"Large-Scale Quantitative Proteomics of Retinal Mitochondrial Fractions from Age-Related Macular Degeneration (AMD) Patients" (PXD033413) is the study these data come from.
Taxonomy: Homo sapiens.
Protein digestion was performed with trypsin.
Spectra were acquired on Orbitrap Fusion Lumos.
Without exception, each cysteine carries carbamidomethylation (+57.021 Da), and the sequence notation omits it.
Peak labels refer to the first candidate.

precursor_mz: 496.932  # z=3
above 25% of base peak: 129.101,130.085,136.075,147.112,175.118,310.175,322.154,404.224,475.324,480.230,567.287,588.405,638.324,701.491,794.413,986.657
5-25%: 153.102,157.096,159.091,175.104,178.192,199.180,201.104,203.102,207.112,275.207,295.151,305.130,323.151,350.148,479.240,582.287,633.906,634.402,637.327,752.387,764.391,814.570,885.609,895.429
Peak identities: 136.075: Y immonium, 175.118: y1, 404.224: y4, 567.287: y5, 582.287: b5, 638.324: y6, 794.413: y8
Best candidate: YSALFLGVAYGATR, probability 99%
Theoretical neutral mass: 1487.7773 Da; Matched intensity: 35%; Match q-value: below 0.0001; Source protein: ATP synthase F(0) complex subunit e, mitochondrial (ATP5ME, P56385); Residues: 16-29; Taxon: Homo sapiens; Neutral mass: 1487.774 Da; Residues whose order the peaks leave open: Y1-F5, G7-V8, G11-T13
Looks chimeric with: TTQGLTALLLSLKK [z=3] - 147.112: y1, 203.102: b2, 275.207: y2, 475.324: y4, 588.405: y5, 701.491: y6, 814.570: y7, 885.609: y8, 986.657: y9